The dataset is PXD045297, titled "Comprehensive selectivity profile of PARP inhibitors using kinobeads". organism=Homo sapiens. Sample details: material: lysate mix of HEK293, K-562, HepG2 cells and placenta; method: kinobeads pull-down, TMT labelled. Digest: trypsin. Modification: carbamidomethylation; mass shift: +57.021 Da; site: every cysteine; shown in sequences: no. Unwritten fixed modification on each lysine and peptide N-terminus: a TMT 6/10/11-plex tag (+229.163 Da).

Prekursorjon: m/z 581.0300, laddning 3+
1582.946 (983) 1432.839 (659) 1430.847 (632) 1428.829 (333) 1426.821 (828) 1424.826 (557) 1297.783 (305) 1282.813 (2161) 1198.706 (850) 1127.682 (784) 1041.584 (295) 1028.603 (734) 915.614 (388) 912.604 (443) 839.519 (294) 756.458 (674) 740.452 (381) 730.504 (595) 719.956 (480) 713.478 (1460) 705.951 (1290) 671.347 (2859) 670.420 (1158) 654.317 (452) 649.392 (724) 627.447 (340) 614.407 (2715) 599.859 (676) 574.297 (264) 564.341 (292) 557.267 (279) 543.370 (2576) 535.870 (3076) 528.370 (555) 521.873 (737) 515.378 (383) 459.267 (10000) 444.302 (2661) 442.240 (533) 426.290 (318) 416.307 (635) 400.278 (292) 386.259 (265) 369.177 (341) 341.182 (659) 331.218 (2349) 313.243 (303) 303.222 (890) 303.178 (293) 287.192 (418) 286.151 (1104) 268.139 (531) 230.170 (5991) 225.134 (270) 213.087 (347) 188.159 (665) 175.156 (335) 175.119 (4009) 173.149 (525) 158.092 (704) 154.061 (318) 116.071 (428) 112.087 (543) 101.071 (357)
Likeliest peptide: TLVAVKPDGVQR
Conf.: very strong
Chemical formula: C72[13C]8H139N19[15N]2O21
Theoretical neutral mass: 1740.0663 Da
Explained intensity: 79%
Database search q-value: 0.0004
Source protein: Nucleoside diphosphate kinase, mitochondrial (NME4, O00746)
Position in protein: 40-51
Neutral mass: 1740.068 Da
Annotated peaks: 101.07 immonium Q | 112.09 immonium R-NH3 | 158.09 y1-NH3 | 175.12 y1 | 213.09 PD internal | 230.17 cleaved tag | 286.15 y2-NH3 | 303.18 y2 | 303.22 a1 | 331.22 b1 | 369.18 PDGV internal | 416.31 a2 | 426.29 b2-H2O | 442.24 y4-NH3 | 444.30 b2 | 459.27 y4 | 515.38 a3 | 528.37 AVK internal | 535.87 b6²⁺ | 543.37 b3 | 557.27 y5-NH3 | 564.34 y8²⁺ | 574.30 y5 | 599.86 y9²⁺ | 614.41 b4 | 649.39 y10²⁺ | 654.32 y6-NH3 | 670.42 b9²⁺ | 671.35 y6 | 713.48 b5 | 719.96 b10²⁺ | 1028.60 y7 | 1127.68 y8 | 1198.71 y9 | 1282.81 b8 | 1297.78 y10